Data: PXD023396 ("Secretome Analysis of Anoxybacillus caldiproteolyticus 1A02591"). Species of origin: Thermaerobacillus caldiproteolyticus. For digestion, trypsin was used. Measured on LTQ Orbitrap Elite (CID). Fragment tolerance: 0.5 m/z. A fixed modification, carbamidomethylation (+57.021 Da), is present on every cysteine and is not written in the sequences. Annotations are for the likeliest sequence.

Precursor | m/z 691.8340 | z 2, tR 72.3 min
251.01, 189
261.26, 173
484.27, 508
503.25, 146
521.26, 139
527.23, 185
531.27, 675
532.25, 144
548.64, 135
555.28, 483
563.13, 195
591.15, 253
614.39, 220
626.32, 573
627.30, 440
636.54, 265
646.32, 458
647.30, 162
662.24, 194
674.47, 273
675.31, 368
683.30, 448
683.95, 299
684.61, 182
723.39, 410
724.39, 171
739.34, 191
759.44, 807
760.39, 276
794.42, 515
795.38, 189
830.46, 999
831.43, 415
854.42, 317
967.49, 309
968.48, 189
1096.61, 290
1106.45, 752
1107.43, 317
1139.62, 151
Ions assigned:
- y_4, 521.26
- y_5, 636.54
- y_4-H2O, 503.25
Possible peptides:
1. GVEM(ox)SGLGDVQFK (0.60)